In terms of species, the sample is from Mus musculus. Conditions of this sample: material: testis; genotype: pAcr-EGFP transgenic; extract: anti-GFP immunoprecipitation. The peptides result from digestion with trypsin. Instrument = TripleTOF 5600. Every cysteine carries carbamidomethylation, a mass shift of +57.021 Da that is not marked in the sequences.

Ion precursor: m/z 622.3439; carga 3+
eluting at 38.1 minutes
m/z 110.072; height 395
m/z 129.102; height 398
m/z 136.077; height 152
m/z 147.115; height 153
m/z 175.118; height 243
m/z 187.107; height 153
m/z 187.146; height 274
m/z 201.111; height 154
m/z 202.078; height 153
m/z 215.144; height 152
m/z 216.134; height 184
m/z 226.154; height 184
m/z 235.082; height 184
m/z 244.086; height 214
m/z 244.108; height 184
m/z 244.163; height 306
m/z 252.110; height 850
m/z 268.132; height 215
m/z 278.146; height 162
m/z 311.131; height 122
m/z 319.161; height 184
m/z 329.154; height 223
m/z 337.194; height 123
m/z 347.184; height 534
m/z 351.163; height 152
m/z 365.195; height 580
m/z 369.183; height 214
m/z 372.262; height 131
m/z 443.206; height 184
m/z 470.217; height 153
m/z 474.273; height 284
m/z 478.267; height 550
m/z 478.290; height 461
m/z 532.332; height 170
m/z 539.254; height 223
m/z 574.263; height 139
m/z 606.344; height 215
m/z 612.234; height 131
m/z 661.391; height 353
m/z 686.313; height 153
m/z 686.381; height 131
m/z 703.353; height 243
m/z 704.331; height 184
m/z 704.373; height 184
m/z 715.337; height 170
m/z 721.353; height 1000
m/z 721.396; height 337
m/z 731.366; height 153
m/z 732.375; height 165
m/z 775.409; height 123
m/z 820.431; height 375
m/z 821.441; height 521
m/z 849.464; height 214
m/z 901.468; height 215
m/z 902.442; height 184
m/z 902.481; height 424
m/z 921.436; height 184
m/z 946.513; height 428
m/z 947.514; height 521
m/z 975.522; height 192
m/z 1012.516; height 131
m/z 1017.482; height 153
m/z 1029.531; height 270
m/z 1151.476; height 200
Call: HNLIQDVVPSTTTSKPK - high
Modified residues: none | Monoisotopic mass: 1864.0054 Da | Backbone bonds with an ion: 11 of 16 | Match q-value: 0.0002 | Taxon: Mus musculus
Fragment ions: 147.115 [y1+ +K], 244.163 [y2+ +P], 372.262 [y3+ +K], 661.391 [y6+ +TTS], 849.464 [y8+ +ST], 946.513 [y9+ +P], 252.110 [b2+ +HN], 365.195 [b3+ +L], 606.344 [b5+ +IQ], 721.353 [b6+ +D], 820.431 [b7+ +V], 129.102 [y1-H2O+], 226.154 [y2-H2O+], 235.082 [b2-NH3+], 347.184 [b3-H2O+], 703.353 [b6-H2O+], 704.331 [b6-NH3+], 902.481 [b8-NH3+], 337.194 [a3+], 216.134 [int SK], 110.072 [H immonium]